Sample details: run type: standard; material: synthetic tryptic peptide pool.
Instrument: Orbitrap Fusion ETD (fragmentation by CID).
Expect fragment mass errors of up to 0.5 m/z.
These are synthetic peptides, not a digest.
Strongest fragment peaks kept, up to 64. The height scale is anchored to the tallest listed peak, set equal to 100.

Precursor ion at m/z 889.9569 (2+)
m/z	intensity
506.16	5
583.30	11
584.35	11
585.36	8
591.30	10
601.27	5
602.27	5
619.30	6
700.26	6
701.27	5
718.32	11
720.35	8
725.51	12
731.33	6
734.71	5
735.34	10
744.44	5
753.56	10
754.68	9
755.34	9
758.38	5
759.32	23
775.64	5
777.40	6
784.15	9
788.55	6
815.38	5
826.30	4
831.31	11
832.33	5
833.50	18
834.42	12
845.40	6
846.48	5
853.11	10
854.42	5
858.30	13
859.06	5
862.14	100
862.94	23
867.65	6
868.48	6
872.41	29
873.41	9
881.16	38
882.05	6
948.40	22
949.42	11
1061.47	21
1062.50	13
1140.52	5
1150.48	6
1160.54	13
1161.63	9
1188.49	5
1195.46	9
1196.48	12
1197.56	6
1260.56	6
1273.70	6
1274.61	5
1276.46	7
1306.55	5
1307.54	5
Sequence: QM(+15.99)ELTVIDLESEISR, high
PTMs: oxidation on M2 | Molecular formula: C74H127N19O29S | Monoisotopic mass: 1777.8768 Da | Error: +12.6 ppm | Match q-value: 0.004 | Order taken from the database: Q1-T5, S11-R15
Peak assignments: 591.30 y5; 601.27 b5-H2O; 602.27 b5-NH3; 619.30 b5; 700.26 b6-H2O; 718.32 b6; 720.35 y6; 815.38 y7-H2O; 831.31 b7; 832.33 b7 M+1; 833.50 y7; 834.42 y7 M+1; 881.16 p-H2O^2+; 948.40 y8; 949.42 y8 M+1; 1061.47 y9; 1062.50 y9 M+1; 1160.54 y10; 1161.63 y10 M+1; 1188.49 b10